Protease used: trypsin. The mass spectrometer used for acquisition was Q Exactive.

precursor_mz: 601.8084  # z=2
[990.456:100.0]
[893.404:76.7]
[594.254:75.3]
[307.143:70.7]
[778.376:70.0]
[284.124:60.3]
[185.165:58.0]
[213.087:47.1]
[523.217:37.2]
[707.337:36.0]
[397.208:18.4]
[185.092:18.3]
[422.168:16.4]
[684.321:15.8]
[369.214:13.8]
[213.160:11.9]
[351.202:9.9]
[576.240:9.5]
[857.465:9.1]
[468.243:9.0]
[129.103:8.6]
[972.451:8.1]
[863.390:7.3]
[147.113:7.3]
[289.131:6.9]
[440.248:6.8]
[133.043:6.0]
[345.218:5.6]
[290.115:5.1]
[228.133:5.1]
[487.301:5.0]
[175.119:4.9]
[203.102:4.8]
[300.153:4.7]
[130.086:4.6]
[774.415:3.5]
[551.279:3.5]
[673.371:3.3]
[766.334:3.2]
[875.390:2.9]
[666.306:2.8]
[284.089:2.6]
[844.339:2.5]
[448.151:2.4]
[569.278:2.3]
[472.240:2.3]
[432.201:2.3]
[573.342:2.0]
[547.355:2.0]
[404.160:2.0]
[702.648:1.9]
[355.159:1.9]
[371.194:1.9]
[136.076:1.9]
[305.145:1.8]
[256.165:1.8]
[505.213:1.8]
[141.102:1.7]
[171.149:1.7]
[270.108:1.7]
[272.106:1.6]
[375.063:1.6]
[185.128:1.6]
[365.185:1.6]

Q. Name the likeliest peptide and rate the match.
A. {"VLPDALATDC(+57.02)K": "firm, 99%"}

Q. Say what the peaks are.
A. 990.456: y9, 893.404: y8, 594.254: y5, 307.143: y2, 778.376: y7, 284.124: int. PDA, 185.165: a2, 213.087: int. PD, 523.217: y4, 707.337: y6, 397.208: int. LPDA, 185.092: int. PD-28, 422.168: y3, 213.160: b2, 576.240: y5-18, 468.243: int. PDALA, 129.103: y1-18, 972.451: y9-18, 147.113: y1, 289.131: y2-18, 133.043: imm(C(cam)), 290.115: y2-17, 300.153: int. DAL, 130.086: y1-17, 875.390: y8-18, 448.151: int. ATDC(+57.02), 404.160: y3-18, 371.194: int. DALA, 256.165: int. ALA, 185.128: int. AL

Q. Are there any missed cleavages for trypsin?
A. No missed sites.

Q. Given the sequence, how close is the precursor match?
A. The calculated m/z is 601.8079, so the error is +0.8 ppm.

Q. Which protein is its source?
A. Uncharacterized protein (Q3LBA5), residues 67 to 77; the same sequence is also encoded elsewhere (other genes: 1).